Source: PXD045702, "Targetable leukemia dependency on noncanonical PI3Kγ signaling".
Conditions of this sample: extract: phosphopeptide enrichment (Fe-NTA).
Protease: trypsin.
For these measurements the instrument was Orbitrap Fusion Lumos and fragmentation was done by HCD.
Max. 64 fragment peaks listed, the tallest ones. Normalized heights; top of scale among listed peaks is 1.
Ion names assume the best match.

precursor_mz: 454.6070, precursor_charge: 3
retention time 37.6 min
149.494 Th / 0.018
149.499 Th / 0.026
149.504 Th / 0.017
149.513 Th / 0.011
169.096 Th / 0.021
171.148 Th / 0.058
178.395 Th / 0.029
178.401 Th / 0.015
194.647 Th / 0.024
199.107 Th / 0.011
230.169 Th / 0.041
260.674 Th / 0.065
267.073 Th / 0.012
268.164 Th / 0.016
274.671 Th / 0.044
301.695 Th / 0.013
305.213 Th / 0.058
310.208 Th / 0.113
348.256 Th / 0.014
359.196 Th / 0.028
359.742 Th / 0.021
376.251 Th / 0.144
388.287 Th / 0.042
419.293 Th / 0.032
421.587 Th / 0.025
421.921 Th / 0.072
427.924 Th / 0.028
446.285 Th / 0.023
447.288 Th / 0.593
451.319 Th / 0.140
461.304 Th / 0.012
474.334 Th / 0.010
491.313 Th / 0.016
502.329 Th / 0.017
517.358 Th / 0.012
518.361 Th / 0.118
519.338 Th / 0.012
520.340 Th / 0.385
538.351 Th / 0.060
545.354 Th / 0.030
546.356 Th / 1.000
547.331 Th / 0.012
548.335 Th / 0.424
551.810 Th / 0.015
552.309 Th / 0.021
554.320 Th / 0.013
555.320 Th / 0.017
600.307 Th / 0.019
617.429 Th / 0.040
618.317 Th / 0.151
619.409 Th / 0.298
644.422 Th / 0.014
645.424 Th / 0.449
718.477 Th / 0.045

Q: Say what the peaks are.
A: 451.319 -> y1 +K[TMTpro], 618.317 -> y2 +S[Phospho], 359.196 -> y3 2+ +V, 376.251 -> b1 +[TMTpro]-A, 447.288 -> b2 +A, 546.356 -> b3 +V, 645.424 -> b4 +V, 520.340 -> y2-H3PO4, 600.307 -> y2-H2O, 260.674 -> y2-H3PO4 2+, 619.409 -> y3-H3PO4, 310.208 -> y3-H3PO4 2+, 718.477 -> y4-H3PO4, 359.742 -> y4-H3PO4 2+, 348.256 -> a1, 419.293 -> a2, 518.361 -> a3, 617.429 -> a4, 267.073 -> internal VS[Phospho], 305.213 -> intact tag

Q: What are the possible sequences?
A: [TMTpro]-AAVVVS[Phospho]K[TMTpro] (very high, 99%)

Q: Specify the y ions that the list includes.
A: y1, y2 and y3.

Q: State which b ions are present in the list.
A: b1, b2, b3 and b4.

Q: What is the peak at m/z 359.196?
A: The ion y3 2+ accounts for m/z 359.196: the last 3 residues (VSK), charge 2+.

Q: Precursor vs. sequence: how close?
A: Calculated m/z 454.6065 implies an error of +1.1 ppm.